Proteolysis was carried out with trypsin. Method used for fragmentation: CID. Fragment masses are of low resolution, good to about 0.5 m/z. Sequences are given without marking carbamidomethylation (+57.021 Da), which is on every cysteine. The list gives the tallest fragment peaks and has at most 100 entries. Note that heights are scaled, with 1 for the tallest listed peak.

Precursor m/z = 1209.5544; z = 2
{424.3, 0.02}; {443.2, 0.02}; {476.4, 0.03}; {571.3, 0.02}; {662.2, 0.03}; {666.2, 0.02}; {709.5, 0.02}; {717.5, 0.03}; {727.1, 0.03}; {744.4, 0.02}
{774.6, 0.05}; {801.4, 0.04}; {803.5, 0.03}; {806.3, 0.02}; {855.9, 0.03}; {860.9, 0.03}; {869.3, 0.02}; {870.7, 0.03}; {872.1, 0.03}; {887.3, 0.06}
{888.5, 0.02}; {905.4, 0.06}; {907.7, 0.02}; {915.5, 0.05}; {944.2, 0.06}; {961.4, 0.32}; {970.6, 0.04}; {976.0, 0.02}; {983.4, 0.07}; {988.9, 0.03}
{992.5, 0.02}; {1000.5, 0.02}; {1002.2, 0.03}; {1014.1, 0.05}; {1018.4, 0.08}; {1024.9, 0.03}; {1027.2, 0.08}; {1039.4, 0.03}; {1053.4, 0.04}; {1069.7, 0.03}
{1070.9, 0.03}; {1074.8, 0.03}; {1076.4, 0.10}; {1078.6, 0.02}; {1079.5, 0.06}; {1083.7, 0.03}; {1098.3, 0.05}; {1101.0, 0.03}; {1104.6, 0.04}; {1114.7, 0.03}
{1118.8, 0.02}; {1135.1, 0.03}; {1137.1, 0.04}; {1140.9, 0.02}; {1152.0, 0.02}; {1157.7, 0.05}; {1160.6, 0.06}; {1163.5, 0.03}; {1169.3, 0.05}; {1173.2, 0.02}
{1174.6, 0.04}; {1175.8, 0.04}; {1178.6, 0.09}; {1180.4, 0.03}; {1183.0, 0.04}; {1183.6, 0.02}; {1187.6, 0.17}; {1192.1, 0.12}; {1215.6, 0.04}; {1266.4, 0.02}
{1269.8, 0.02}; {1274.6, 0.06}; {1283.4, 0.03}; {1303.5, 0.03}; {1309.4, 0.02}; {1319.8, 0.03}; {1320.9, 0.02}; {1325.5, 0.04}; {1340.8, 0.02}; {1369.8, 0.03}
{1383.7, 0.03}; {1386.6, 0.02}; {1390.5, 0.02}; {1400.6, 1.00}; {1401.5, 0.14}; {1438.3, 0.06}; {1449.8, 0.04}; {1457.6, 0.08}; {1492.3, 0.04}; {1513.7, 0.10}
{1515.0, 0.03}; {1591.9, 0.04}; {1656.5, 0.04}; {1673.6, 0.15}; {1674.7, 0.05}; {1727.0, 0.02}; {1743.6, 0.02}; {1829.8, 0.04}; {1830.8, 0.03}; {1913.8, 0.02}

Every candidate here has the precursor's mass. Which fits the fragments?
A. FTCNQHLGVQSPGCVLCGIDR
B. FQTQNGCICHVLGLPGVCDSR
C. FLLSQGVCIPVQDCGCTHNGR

C, peptide FLLSQGVCIPVQDCGCTHNGR. For the b and y ions, the match counts are 2 for A, 4 for B and 15 for C.

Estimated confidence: 0.99
Ion assignments:
| m/z | ion |
|---|---|
| 443.2 | b4-H2O |
| 571.3 | b5-H2O |
| 717.5 | a7 |
| 801.4 | y7 |
| 905.4 | b8 |
| 944.2 | y8-NH3 |
| 961.4 | y8 |
| 1000.5 | b9-H2O |
| 1018.4 | b9 |
| 1076.4 | y9 |
| 1079.5 | y19²⁺ |
| 1303.5 | y11 |
| 1400.6 | y12 |
| 1401.5 | y12 13C |
| 1457.6 | b13 |
| 1513.7 | y13 |
| 1673.6 | y14 |
| 1829.8 | y16 |
| 1830.8 | y16 13C |